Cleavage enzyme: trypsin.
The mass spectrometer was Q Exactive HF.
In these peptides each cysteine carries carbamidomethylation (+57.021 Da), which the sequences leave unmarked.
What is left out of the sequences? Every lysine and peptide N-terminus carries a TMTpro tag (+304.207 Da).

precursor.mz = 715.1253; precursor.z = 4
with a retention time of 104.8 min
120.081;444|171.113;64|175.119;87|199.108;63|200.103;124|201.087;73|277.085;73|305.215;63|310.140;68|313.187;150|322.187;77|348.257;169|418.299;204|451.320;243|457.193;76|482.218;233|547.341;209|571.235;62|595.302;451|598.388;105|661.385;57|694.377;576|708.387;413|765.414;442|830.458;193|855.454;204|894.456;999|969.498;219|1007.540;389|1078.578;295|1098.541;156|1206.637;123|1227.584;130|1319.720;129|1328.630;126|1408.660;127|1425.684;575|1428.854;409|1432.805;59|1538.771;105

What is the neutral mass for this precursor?
2856.472 Da [(m/z − 1.00728) × 4].

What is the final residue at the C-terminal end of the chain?
Arginine, i.e. R.

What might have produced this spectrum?
IEM[Oxidation]AELAQILPTEENFLLCFR [high, 99%]

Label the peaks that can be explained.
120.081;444 F immonium|171.113;64 internal-PT-CO|175.119;87 y1|199.108;63 internal-PT|200.103;124 internal-AQ|201.087;73 internal-AE|277.085;73 internal-EM[Oxidation]|305.215;63 tag ion|310.140;68 unassigned|313.187;150 internal-LAQ|322.187;77 y2|348.257;169 unassigned|418.299;204 b1|451.320;243 unassigned|457.193;76 internal-PTEE|482.218;233 y3|547.341;209 b2|571.235;62 internal-PTEEN|595.302;451 y4|598.388;105 unassigned|661.385;57 unassigned|694.377;576 b3|708.387;413 y5|765.414;442 b4|830.458;193 b5-CH4SO|855.454;204 y6|894.456;999 b5|969.498;219 y7|1007.540;389 b6|1078.578;295 b7|1098.541;156 y8|1206.637;123 b8|1227.584;130 y9|1319.720;129 b9|1328.630;126 y10|1408.660;127 y11-NH3|1425.684;575 y11|1428.854;409 unassigned|1432.805;59 b10|1538.771;105 y12

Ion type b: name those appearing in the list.
b1, b2, b3, b4, b5, b6, b7, b8, b9 and b10.

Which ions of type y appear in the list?
y1, y2, y3, y4, y5, y6, y7, y8, y9, y10, y11 and y12.

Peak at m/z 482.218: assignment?
m/z 482.218 = y3; the last 3 residues (CFR), charge 1+.

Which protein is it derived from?
Calretinin (Calb2, P47728), residues 83 to 103.